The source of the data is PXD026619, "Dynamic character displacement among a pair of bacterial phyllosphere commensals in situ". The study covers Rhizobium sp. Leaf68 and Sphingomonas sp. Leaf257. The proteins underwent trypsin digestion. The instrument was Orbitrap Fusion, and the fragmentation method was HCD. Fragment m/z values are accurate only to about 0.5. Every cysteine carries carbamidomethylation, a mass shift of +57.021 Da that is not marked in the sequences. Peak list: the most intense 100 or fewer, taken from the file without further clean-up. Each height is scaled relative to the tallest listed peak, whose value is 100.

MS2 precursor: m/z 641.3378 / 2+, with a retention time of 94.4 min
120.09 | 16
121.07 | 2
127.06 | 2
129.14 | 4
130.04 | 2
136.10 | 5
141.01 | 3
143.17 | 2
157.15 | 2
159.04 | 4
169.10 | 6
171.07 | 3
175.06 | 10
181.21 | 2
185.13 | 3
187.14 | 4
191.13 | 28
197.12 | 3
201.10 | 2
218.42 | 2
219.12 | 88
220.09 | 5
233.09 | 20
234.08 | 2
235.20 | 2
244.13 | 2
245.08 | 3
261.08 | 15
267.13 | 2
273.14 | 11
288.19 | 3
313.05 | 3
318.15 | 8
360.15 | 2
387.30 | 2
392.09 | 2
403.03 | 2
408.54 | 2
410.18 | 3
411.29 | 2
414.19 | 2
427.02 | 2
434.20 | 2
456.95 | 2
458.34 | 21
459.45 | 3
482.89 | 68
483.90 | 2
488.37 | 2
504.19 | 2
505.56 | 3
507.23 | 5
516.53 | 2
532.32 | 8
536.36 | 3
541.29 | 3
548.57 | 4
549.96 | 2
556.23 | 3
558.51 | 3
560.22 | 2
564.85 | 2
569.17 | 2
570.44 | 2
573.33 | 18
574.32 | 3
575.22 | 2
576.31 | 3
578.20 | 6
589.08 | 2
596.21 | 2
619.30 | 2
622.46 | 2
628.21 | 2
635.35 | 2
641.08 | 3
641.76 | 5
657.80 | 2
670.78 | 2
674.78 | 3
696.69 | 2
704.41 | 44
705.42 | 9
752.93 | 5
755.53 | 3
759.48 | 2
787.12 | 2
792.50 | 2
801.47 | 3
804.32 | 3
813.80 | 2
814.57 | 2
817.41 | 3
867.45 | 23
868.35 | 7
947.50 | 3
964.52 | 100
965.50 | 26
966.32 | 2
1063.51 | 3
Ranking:
#1 FAVPYMDAVLR | confident, 99%
Modifications: none; Molecular formula: C60H92N14O15S; Calculated monoisotopic mass: 1280.6587 Da; Intensity explained: 65%; Backbone bonds with an ion: 8 of 10; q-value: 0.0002; Neutral mass: 1280.661 Da
Peaks accounted for: 175.06 -> y1, 288.19 -> y2, 458.34 -> y4, 573.33 -> y5, 704.41 -> y6, 867.45 -> y7, 964.52 -> y8, 482.89 -> y8++, 1063.51 -> y9, 532.32 -> y9++, 219.12 -> b2, 318.15 -> b3, 157.15 -> y1-H2O, 947.50 -> y8-NH3, 201.10 -> b2-H2O, 560.22 -> b5-H2O, 191.13 -> a2, 136.10 -> Imm-Y, 459.45 -> y4 iso1, 574.32 -> y5 iso1, 705.42 -> y6 iso1, 868.35 -> y7 iso1, 965.50 -> y8 iso1